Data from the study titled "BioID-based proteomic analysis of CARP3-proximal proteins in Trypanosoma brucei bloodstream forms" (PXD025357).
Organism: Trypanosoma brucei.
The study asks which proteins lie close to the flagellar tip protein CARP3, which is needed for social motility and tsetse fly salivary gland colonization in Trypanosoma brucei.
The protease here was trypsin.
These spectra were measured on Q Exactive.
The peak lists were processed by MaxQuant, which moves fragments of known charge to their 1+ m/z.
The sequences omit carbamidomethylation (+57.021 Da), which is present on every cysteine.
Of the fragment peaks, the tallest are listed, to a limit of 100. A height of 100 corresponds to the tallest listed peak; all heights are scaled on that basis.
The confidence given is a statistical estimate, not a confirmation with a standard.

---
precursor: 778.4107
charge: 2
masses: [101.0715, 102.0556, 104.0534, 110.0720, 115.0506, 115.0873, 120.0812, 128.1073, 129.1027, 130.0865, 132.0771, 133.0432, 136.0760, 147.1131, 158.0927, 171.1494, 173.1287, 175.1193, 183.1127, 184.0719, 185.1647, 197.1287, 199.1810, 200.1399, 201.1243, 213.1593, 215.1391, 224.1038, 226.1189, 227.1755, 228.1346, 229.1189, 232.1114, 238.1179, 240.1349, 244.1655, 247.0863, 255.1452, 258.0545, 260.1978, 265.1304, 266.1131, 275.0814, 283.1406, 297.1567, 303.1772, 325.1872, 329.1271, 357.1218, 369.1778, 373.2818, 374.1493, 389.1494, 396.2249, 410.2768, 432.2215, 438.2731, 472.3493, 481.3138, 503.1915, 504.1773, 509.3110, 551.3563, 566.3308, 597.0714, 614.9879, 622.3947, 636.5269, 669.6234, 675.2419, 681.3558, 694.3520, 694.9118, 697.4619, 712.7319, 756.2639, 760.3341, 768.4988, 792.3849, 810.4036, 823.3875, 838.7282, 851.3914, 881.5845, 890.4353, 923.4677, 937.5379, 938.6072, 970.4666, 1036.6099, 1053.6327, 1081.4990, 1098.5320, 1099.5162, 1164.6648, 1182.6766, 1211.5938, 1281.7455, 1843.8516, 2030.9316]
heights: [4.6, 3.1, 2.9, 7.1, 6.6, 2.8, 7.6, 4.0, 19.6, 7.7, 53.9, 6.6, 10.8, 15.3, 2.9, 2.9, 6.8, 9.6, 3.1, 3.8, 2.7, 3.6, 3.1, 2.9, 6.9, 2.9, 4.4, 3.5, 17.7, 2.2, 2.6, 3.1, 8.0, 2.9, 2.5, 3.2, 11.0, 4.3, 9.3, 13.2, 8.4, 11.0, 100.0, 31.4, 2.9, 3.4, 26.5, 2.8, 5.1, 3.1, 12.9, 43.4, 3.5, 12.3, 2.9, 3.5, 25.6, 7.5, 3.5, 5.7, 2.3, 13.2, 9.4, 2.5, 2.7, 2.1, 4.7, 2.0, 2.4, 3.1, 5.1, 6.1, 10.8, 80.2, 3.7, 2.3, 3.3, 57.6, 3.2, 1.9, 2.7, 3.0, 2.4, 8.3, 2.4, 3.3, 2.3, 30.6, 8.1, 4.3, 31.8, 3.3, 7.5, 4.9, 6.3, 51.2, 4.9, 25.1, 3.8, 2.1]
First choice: NCVEDGIAPQVIIK
Assignment confidence: very strong
Could also be: nothing close
Mods: only the fixed ones
Chemical formula: C67H114N18O22S
Theoretical neutral mass: 1554.8076 Da
Precursor mass error: -0.5 ppm
Explained intensity: 67%
Backbone bonds with an ion: 11 of 13
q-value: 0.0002
Protein: T-complex protein 1 subunit eta (Tb09.211.2570, Q38DP9)
Protein positions: 109-122
Neutral mass: 1554.807 Da
Stretches of unproven order: N1-C2, P9-Q10
Fragment matches: 101.07 is Q immonium | 102.06 is E immonium | 129.10 is y1-H2O | 130.09 is y1-NH3 | 133.04 is C(cam) immonium | 147.11 is y1 | 185.16 is int. VI-CO | 199.18 is int. II-CO | 200.14 is int. QV-CO | 201.12 is int. VE-CO | 213.16 is int. VI | 226.12 is int. PQ | 227.18 is int. II | 228.13 is int. QV | 229.12 is int. VE | 247.09 is a2 | 258.05 is b2-NH3 | 260.20 is y2 | 275.08 is b2 | 297.16 is int. APQ | 325.19 is int. PQV | 357.12 is b3-NH3 | 373.28 is y3 | 374.15 is b3 | 389.15 is int. CVE | 396.22 is int. APQV | 438.27 is int. PQVI | 472.35 is y4 | 503.19 is b4 | 504.18 is int. CVED | 551.36 is int. PQVII | 675.24 is b6 | 697.46 is y6 | 768.50 is y7 | 881.58 is y8 | 938.61 is y9 | 1036.61 is y10-NH3 | 1053.63 is y10 | 1164.66 is y11-H2O | 1182.68 is y11 | 1281.75 is y12